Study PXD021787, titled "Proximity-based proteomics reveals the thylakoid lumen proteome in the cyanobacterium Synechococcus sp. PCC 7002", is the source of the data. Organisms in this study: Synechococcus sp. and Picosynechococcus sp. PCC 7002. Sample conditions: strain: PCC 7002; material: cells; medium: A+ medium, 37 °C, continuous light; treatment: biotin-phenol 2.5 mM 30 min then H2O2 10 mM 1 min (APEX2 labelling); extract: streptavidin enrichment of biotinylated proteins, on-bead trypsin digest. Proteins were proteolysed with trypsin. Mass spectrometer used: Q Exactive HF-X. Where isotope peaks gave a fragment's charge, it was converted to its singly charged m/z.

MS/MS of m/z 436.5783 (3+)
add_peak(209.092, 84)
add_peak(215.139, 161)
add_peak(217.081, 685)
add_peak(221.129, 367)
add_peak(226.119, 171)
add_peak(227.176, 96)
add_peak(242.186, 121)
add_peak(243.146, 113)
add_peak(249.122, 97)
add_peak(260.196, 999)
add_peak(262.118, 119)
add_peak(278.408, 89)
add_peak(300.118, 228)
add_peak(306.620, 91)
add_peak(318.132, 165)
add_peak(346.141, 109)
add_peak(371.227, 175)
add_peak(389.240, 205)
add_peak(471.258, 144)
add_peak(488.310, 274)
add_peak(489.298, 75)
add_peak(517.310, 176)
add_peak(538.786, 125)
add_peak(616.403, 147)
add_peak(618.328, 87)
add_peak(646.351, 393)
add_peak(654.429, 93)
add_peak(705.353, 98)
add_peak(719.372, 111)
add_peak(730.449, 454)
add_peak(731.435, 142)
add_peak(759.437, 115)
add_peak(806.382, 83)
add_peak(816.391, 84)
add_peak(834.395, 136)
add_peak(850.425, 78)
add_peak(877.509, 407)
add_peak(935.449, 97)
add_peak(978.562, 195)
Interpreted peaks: 260.196 y2 +LK, 389.240 y3 +E, 488.310 y4 +V, 616.403 y5 +K, 730.449 y6 +N, 877.509 y7 +F, 978.562 y8 +T, 215.139 b2 +LT, 242.186 y2-H2O, 371.227 y3-H2O, 538.786 y9-NH3 2+, 217.081 internal TD, 221.129 internal TF-CO, 243.146 internal NK, 249.122 internal TF, 262.118 internal FN, 300.118 internal TDT-H2O, 318.132 internal TDT, 471.258 internal NKVE
Peptide candidates:
- LTDTFNKVELK (secure, 99%)
Mass error: -0.1 ppm; Bonds covered: 8 of 10; From protein: Phycobiliprotein ApcE (apcE, O68973); Observed mass: 1306.713 Da; Order taken from the database: L1-T2, L10-K11